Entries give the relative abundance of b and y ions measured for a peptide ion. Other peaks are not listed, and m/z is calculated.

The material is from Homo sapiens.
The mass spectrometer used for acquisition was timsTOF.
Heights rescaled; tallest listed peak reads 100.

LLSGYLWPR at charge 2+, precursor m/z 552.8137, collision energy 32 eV
227.175, 63 (b2)
458.251, 100 (y3)
534.292, 38 (b5)
571.335, 60 (y4)
734.398, 35 (y5)
878.452, 88 (y7)
991.536, 21 (y8)

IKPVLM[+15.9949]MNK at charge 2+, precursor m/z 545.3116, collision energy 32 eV
339.239, 13 (b3)
392.196, 46 (y3)
539.232, 8 (y4)
652.316, 32 (y5)
698.427, 3 (b6)
751.384, 26 (y6)
848.437, 100 (y7)
976.532, 6 (y8)

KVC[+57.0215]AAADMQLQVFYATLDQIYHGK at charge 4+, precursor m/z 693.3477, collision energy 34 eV
341.193, 44 (y3)
504.257, 18 (y4)
530.276, 52 (b5)
601.313, 36 (b6)
654.833, 65 (y11 2+)
716.340, 49 (b7)
728.367, 39 (y12 2+)
745.399, 17 (y6)
777.901, 50 (y13 2+)
841.930, 43 (y14 2+)
847.380, 58 (b8)
860.426, 50 (y7)
898.473, 19 (y15 2+)
973.510, 19 (y8)
975.439, 8 (b9)
1074.558, 100 (y9)
1145.595, 39 (y10)
1308.658, 30 (y11)
1455.727, 8 (y12)

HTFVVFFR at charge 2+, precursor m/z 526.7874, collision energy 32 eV
469.256, 19 (y3)
485.251, 24 (b4)
568.324, 26 (y4)
584.319, 25 (b5)
667.393, 20 (y5)
731.388, 11 (b6)
814.461, 100 (y6)
915.509, 40 (y7)